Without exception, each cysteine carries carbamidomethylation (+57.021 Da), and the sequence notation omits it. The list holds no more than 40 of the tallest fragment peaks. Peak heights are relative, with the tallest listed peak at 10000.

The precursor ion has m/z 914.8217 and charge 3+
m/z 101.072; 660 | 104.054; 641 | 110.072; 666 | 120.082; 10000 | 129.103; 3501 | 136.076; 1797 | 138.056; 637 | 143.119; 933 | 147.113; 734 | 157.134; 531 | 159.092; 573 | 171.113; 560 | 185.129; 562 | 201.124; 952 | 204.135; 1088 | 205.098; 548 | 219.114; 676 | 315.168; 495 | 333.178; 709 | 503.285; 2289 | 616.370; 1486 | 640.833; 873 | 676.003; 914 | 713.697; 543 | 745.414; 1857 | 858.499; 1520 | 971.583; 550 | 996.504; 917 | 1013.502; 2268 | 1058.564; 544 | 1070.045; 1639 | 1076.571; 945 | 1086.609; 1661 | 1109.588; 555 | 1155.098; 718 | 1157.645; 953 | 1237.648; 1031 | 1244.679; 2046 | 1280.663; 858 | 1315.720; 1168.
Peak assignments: 147.113 -> y1 +K, 204.135 -> y2 +G, 333.178 -> y3 +E, 503.285 -> y5 +GL, 616.370 -> y6 +I, 745.414 -> y7 +E, 858.499 -> y8 +I, 971.583 -> y9 +L, 1086.609 -> y10 +D, 1157.645 -> y11 +A, 1244.679 -> y12 +S, 1315.720 -> y13 +A, 1076.571 -> b10, 1280.663 -> b12 +FG, 640.833 -> b12²⁺, 129.103 -> y1-H2O, 315.168 -> y3-H2O, 1058.564 -> b10-H2O, 143.119 -> internal-IG-CO, 171.113 -> internal-IG, 205.098 -> internal-FG, 219.114 -> internal-AF, 104.054 -> immonium M, 120.082 -> immonium F
Sequence: ESMLKTTLTAFGFASADLIEIGLEGK (prob. 0.99)
Calculated monoisotopic mass: 2741.4197 Da
Error: +8.6 ppm
Explained intensity: 71%
Protein match: Apolipoprotein B-100 (APOB, P04114)
Position in protein: 670-695
Precursor neutral mass: 2741.443 Da
Order taken from the database: E1-A10, F11-G12, G22-L23

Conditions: The material is from Homo sapiens. Experimental condition: material: blood plasma; clinical group: obesity; extract: undepleted plasma digest. Protease for the digest: trypsin. Note that fragmentation was by HCD.